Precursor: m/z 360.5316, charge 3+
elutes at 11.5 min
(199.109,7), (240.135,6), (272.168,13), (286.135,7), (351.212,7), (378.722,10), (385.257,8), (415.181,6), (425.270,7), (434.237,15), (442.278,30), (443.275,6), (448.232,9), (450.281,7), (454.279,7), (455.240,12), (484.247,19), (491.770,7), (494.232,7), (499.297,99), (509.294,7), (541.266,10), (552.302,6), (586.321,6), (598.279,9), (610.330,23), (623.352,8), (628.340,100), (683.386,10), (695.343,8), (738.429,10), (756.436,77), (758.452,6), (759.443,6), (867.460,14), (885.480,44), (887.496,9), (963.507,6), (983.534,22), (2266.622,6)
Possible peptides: {"PPEKEGGLPR": "very high, 99%"}
Modified residues: none
Formula: C47H78N14O15
Error: -3.8 ppm
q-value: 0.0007
Specificity: one end was not made by the enzyme
Annotation: 272.168 -> y2, 378.722 -> y7++, 385.257 -> y3, 434.237 -> b4-H2O, 442.278 -> y4, 491.770 -> y9++, 499.297 -> y5, 541.266 -> internal PEKEG, 610.330 -> y6-H2O, 628.340 -> y6, 695.343 -> b7, 738.429 -> y7-H2O, 756.436 -> y7, 867.460 -> y8-H2O, 885.480 -> y8

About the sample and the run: Source organism: Mus musculus. The sample: extract: BONCAT-labelled protein enrichment (DBCO beads). Proteins were digested with trypsin. The measurements were made on timsTOF Pro.